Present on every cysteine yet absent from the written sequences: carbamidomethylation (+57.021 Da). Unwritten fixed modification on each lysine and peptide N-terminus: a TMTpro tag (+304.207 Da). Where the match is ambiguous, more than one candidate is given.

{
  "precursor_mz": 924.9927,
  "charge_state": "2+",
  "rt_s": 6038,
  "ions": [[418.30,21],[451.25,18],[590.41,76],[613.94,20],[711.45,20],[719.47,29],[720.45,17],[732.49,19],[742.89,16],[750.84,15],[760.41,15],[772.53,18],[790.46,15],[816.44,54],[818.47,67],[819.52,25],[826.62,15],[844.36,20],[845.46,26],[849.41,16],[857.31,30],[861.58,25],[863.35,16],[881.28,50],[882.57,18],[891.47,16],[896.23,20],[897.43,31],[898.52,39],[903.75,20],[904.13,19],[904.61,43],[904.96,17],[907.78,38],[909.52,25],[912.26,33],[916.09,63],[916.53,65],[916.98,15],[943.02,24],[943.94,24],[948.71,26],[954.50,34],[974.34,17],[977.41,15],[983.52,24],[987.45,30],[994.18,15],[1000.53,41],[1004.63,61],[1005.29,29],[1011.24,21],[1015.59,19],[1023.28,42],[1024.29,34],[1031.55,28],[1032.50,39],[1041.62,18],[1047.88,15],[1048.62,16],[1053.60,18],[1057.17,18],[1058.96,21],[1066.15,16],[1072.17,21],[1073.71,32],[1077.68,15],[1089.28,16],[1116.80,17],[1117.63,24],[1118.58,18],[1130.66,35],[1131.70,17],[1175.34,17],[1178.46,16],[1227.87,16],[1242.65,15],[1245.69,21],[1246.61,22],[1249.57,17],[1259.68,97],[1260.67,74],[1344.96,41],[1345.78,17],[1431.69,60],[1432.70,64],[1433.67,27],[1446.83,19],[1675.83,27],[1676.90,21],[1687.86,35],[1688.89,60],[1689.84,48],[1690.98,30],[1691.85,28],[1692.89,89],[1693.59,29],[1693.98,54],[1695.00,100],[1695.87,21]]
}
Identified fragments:
732.49: y7
845.46: y8 +L
1031.55: y9 +W
1130.66: y10 +V
1259.68: y11 +E
1431.69: y13 +GD
418.30: b1 +L
590.41: b3 +GD
719.47: b4 +E
818.47: b5 +V
1004.63: b6 +W
1117.63: b7 +L
1245.69: b8 +Q
1242.65: y11-NH3
790.46: a5
916.09: p-H2O^2+
720.45: b4 isotope
819.52: b5 isotope
1118.58: b7 isotope
1131.70: y10 isotope
1260.67: y11 isotope
1432.70: y13 isotope
Best match: LGDEVWLQVTGGDR (prob. 0.99)
PTMs: only the fixed ones | Chemical formula: C75[13C]7H130N20[15N]2O26 | Precursor error: +0.3 ppm | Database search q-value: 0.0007 | Neutral mass: 1847.971 Da

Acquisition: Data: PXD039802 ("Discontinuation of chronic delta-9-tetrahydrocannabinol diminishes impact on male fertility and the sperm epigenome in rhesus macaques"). The biological source of the sample is Macaca mulatta. The proteins underwent trypsin digestion. Spectrometer: Orbitrap Fusion. Fragment masses are of low resolution, good to about 0.5 m/z.